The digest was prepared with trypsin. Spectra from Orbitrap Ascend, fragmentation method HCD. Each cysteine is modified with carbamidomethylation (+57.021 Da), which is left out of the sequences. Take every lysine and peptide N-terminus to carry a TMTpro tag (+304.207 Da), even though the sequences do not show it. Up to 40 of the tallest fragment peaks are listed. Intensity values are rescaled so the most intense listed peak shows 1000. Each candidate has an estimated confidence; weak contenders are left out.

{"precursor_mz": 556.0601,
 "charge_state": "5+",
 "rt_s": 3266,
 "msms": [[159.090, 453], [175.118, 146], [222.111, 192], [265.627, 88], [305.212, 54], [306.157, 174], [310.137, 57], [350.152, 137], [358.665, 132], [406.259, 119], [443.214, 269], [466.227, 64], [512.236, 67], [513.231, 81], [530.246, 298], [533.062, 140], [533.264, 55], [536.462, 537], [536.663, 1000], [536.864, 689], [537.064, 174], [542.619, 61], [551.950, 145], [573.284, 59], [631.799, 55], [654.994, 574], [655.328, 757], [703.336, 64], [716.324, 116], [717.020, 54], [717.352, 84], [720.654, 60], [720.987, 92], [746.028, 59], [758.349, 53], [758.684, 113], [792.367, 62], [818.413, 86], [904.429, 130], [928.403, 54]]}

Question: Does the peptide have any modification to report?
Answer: Yes (phosphorylation on S4).

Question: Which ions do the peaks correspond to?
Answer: y1+ at 175.118, y2+ at 306.157, y3+ at 443.214, y3++ at 222.111, y4+ at 530.246, y4++ at 265.627, y5+ at 716.324, y5++ at 358.665, y7+ at 928.403, y7+++ at 310.137, y8++ at 513.231, b1+ at 406.259, b10++ at 792.367, y4-H2O+ at 512.236, y5-NH3++ at 350.152, b5-H3PO4+ at 818.413, prec-H3PO4^5 at 536.462, immonium W at 159.090, intact tag at 305.212, prec-H3PO4^5 M+1 at 536.663, prec-H3PO4^5 M+2 at 536.864, prec-H3PO4^5 M+3 at 537.064

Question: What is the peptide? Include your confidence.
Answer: TLDS(+79.97)DEERPRPAPPDWSHMR 95%

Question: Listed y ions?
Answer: y1, y2, y3, y4, y5, y7 and y8.

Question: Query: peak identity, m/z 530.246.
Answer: m/z 530.246 is due to y4+, that is, the last 4 residues (SHMR), charge 1+.